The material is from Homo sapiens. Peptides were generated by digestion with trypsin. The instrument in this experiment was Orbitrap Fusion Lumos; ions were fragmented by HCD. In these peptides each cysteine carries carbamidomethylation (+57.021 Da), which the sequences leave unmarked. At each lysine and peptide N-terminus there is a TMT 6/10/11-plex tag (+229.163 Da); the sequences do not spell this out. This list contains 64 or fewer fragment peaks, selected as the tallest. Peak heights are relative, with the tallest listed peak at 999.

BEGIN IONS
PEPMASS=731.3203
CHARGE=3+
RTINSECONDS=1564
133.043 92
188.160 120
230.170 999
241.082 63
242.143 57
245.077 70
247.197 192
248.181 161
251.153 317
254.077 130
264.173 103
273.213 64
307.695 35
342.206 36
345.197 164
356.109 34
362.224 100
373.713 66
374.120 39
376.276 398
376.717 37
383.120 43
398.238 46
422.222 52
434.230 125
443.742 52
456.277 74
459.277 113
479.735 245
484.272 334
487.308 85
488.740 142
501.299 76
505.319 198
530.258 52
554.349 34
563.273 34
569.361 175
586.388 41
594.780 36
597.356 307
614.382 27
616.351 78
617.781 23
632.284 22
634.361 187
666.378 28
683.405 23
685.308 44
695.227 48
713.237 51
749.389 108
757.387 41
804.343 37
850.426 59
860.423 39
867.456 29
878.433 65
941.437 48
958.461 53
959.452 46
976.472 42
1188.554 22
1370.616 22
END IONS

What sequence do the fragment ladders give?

Precursor m/z 731.3203, charge 3+, neutral mass 2190.939 Da.

y-ion series, C-terminus onward, starting at 19.018 (water plus a proton):
y1 376.276: +357.258 = K(+229.16)
y2 505.319: +129.043 = E
y3 634.361: +129.042 = E
y4 749.389: +115.028 = D
y5 878.433: +129.044 = E
From the end of the y ladder to the whole peptide (MH+): 1313.51 = an open gap

b series read N-terminus first; origin at a proton (1.007):
b1 345.197: +344.190 = D with the terminal +229.16
b2 501.299: +156.102 = R
b3 614.382: +113.083 = L/I

The complement of y 878.433 lies 700.14 from b 614.382: an open gap

Together the steps give DRL[gap 700.14]EDEEK, with each open stretch written as its mass. I and L are not distinguished.

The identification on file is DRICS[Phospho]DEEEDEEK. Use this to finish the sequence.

The gap of 700.14 is C[Carbamidomethyl]S[Phospho]DEE, calculated 700.141.
The peptide's calculated mass is 2190.939 Da.

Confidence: near certain, 99%
What each peak is: 376.276 (y1); 505.319 (y2); 634.361 (y3); 749.389 (y4); 878.433 (y5); 345.197 (b1); 501.299 (b2); 251.153 (b2(2+)); 614.382 (b3); 307.695 (b3(2+)); 487.308 (y2-18); 616.351 (y3-18); 860.423 (y5-18); 484.272 (b2-17); 597.356 (b3-17); 757.387 (b4-17); 422.222 (b5-98(2+)); 958.461 (b6-98); 479.735 (b6-98(2+)); 586.388 (a3); 245.077 (internal DE); 356.109 (internal DEE-18); 374.120 (internal DEE); 133.043 (imm C(cam)); 230.170 (whole tag)